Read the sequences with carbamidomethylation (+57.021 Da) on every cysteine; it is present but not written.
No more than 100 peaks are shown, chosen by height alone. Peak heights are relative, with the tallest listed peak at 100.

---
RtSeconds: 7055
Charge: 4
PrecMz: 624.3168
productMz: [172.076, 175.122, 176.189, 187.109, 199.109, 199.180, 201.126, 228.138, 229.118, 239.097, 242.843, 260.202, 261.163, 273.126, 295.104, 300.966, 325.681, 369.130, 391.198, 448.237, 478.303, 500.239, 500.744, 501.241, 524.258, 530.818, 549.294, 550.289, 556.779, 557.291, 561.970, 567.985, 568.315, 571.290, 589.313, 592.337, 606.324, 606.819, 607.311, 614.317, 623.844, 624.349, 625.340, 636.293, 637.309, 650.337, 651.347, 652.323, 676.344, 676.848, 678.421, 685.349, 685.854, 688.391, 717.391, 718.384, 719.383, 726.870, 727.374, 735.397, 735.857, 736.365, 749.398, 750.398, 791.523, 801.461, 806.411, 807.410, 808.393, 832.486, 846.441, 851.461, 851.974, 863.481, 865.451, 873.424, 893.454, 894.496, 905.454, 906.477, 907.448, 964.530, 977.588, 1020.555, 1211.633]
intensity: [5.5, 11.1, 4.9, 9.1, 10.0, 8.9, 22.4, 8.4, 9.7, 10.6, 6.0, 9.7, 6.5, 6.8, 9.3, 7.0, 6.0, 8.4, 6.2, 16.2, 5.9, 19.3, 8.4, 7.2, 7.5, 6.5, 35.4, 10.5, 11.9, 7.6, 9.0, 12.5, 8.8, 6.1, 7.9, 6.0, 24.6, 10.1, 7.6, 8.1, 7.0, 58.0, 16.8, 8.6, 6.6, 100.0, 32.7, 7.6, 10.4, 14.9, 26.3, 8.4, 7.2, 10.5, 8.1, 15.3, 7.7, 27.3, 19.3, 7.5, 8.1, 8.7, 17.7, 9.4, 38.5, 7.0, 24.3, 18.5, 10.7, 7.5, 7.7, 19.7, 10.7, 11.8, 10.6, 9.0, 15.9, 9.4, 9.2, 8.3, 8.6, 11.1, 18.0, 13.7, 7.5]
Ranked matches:
1) TPTYGDLNHLVSATMSGVTTCLR | 99%
PTMs: only the fixed ones; Precursor mass error: +15.6 ppm; Matched intensity: 41%; Termini: one end was not made by the enzyme; Order not fixed by the main ion series: T1-P2, T3-H9, S12-A13, C21-L22
Fragment annotation:
175.122,y1+
199.109,b2+
448.237,y3+
500.239,b9++
500.744,b9++ isotope
501.241,b9++ 2nd isotope
549.294,y4+
556.779,b10++
606.324,b11++
650.337,y5+
676.344,b13-H2O++
676.848,b13-H2O++ isotope
685.349,b13++
685.854,b13++ isotope
726.870,b14-H2O++
727.374,b14-H2O++ isotope
735.857,b14++
736.365,b14++ isotope
749.398,y6+
750.398,y6+ isotope
806.411,y7+
807.410,y7+ isotope
808.393,y15-NH3++
873.424,b17++
893.454,y8+
1211.633,b11+

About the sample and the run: The specimen is from Homo sapiens. Conditions of this sample: strain: HK-2; material: cells; treatment: sodium oxalate. Proteins were digested with trypsin. Measured on Q Exactive (HCD).